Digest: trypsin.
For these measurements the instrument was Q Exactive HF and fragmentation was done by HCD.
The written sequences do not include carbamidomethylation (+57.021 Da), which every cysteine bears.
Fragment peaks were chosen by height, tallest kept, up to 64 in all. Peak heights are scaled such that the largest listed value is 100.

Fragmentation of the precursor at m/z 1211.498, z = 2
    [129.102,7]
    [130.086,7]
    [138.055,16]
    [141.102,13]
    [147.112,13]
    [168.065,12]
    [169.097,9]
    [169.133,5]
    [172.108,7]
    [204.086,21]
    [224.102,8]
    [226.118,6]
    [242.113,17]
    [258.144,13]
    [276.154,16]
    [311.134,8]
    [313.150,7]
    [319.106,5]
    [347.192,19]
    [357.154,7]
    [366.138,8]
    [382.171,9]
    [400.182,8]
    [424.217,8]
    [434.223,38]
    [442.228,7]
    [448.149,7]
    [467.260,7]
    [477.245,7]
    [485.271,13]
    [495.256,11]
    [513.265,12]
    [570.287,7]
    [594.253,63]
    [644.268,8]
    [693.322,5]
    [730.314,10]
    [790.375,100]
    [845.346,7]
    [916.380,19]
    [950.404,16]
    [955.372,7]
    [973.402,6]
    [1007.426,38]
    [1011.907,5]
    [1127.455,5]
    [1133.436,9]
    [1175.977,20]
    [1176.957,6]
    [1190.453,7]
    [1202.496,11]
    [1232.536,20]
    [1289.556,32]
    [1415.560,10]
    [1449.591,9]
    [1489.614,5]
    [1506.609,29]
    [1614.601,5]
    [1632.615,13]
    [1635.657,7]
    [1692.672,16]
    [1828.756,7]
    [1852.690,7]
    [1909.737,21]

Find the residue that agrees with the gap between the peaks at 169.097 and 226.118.
Spacing 57.021 -> glycine (G), residue mass 57.021.

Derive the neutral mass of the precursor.
2420.981 Da, i.e. (m/z − 1.00728) × 2.

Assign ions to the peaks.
[(147.112, "y_1 +K"), (276.154, "y_2 +E"), (347.192, "y_3 +A"), (434.223, "y_4 +S"), (594.253, "y_5 +C"), (693.322, "y_6 +V"), (790.375, "y_7 +P"), (950.404, "y_8 +C"), (1007.426, "y_9 +G"), (1232.536, "y_11 +PQ"), (1289.556, "y_12 +G"), (1449.591, "y_13 +C"), (1506.609, "y_14 +G"), (1635.657, "y_15 +E"), (1692.672, "y_16 +G"), (1852.690, "y_17 +C"), (1909.737, "y_18 +G"), (955.372, "y_18^2+"), (1011.907, "y_19^2+ +L"), (1127.455, "y_22^2+ +GSS"), (1175.977, "y_23^2+ +P"), (169.097, "b_2 +AP"), (226.118, "b_3 +G"), (313.150, "b_4 +S"), (400.182, "b_5 +S"), (513.265, "b_6 +L"), (570.287, "b_7 +G"), (730.314, "b_8 +C"), (916.380, "b_10 +GE"), (973.402, "b_11 +G"), (1133.436, "b_12 +C"), (1190.453, "b_13 +G"), (1415.560, "b_15 +PQ"), (1632.615, "b_17 +GC"), (129.102, "y_1-18"), (130.086, "y_1-17"), (258.144, "y_2-18"), (382.171, "b_5-18"), (495.256, "b_6-18"), (1614.601, "b_17-18"), (141.102, "a_2"), (485.271, "a_6"), (1202.496, "parent-18^2+"), (224.102, "internal-PGS-18"), (242.113, "internal-PGS"), (319.106, "internal-CSA"), (442.228, "internal-PGSSL"), (448.149, "internal-CSAE"), (644.268, "internal-PVCSAE")]

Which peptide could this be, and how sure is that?
* APGSSLGCGEGCGPQGCPVCSAEK (secure, 99%)

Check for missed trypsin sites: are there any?
None.

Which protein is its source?
Mucin-2 (Fcgbpl1, E9PVG8), residues 2193 to 2216.